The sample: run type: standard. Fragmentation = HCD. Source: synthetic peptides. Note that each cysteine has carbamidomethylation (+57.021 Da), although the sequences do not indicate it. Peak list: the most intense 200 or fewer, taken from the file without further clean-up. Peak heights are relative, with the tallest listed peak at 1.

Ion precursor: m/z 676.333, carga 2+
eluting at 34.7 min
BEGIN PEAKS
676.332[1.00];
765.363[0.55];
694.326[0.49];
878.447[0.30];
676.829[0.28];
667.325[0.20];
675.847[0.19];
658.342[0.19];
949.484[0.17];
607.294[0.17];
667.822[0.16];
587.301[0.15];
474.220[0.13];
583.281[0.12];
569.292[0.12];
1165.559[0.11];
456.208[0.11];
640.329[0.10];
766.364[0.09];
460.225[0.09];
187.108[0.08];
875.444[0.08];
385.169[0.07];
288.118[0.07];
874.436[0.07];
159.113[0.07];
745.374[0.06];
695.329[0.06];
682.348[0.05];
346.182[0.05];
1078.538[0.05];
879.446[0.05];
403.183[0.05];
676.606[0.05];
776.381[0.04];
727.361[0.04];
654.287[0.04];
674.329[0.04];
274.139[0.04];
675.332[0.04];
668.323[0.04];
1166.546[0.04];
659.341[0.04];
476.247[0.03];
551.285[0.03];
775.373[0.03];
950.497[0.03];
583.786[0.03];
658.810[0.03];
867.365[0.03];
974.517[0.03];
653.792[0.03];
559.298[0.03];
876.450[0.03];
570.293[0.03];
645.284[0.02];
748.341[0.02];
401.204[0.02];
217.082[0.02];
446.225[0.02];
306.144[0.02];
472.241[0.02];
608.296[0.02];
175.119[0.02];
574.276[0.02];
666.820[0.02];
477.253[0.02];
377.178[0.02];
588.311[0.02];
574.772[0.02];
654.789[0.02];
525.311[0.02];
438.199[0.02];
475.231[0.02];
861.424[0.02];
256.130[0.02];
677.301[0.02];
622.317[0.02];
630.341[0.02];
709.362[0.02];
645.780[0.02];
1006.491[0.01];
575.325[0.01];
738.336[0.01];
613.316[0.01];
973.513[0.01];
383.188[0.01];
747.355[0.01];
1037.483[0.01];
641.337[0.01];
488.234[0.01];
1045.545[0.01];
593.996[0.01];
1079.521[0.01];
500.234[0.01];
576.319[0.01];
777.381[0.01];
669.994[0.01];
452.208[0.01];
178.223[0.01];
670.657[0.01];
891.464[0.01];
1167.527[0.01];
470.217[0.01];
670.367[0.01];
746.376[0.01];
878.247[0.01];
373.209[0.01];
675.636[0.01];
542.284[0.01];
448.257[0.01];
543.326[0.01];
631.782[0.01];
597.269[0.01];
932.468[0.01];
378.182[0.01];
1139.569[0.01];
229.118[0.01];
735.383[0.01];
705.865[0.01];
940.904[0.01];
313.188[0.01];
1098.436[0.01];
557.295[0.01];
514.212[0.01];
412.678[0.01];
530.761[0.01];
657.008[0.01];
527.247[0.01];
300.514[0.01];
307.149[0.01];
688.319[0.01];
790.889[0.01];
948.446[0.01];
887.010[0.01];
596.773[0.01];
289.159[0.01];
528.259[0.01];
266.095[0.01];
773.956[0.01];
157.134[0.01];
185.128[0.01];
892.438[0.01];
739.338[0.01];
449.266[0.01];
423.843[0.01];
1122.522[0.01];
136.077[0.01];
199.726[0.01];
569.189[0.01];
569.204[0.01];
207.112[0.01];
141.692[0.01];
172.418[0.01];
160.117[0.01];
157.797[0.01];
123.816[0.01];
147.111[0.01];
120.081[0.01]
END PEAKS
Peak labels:
  175.12 y1
  289.16 y2
  346.18 y3
  460.23 y4
  607.29 y5
  694.33 y6
  765.36 y7
  383.19 y7^2+
  878.45 y8
  949.48 y9
  1078.54 y10
  1165.56 y11
  583.28 y11^2+
  187.11 b2
  274.14 b3
  403.18 b4
  474.22 b5
  587.30 b6
  658.34 b7
  745.37 b8
  892.44 b9
  1006.49 b10
  747.36 y7-18
  748.34 y7-17
  861.42 y8-17
  932.47 y9-17
  530.76 y10-18^2+
  574.28 y11-18^2+
  256.13 b3-18
  385.17 b4-18
  456.21 b5-18
  569.29 b6-18
  640.33 b7-18
  727.36 b8-18
  874.44 b9-18
  159.11 a2
  446.23 a5
  630.34 a7
  667.33 precursor-18^2+
  676.33 precursor^2+
  157.13 internal AL-28
  185.13 internal AL
  217.08 internal SE
  288.12 internal SEA
  306.14 internal ASF
  401.20 internal SEAL
  120.08 imm(F)
  160.12 a2 isotope
  307.15 internal ASF isotope
  570.29 b6-18 isotope
  583.79 y11^2+ isotope
  608.30 y5 isotope
  641.34 b7-18 isotope
  659.34 b7 isotope
  667.82 precursor-18^2+ isotope
  668.32 precursor-18^2+ 2nd isotope
  676.83 precursor^2+ isotope
  695.33 y6 isotope
  746.38 b8 isotope
  766.36 y7 isotope
  879.45 y8 isotope
Putative peptide: SVSEALASFNGNR
Posterior probability: 99%
Competing matches: -
Theoretical neutral mass: 1350.6528 Da | Share of listed intensity explained: 77%